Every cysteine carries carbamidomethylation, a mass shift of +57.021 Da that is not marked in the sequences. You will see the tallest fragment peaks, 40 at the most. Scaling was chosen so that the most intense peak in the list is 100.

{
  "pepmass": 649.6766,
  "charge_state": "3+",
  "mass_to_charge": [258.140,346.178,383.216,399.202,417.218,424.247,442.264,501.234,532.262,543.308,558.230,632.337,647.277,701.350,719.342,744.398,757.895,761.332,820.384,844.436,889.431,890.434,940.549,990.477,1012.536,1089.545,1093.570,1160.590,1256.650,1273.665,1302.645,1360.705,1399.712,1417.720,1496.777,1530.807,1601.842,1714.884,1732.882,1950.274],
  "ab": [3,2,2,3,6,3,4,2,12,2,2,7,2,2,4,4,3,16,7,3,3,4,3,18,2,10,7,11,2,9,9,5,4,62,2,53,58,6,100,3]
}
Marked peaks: 532.26 y4+ | 761.33 y6+ | 889.43 y7+ | 990.48 y8+ | 1089.55 y9+ | 1160.59 y10+ | 1273.67 y11+ | 1360.71 y12+ | 1417.72 y13+ | 1530.81 y14+ | 1601.84 y15+ | 1732.88 y16+ | 346.18 b3+ | 417.22 b4+ | 1256.65 y11-NH3+ | 1399.71 y13-H2O+ | 1714.88 y16-H2O+ | 399.20 b4-H2O+
Assignment: TLMALGSLAVTKNDGHYR
Est. probability: 0.99
PTMs: none
Elemental formula: C84H139N25O26S
Theoretical neutral mass: 1946.0044 Da
Error: +1.8 ppm
Backbone bonds with an ion: 12 of 17
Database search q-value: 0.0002
Taxon: Homo sapiens
Neutral mass: 1946.008 Da
Residues the ladder does not order: T1-L2, N13-D14, G15-R18

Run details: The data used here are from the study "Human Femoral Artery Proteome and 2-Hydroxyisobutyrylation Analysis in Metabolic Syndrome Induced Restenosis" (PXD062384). The sample comes from Homo sapiens. Enzyme: trypsin. Data acquired on timsTOF Pro. Processing: isotope clusters collapsed and converted to charge 1; other peaks left as measured.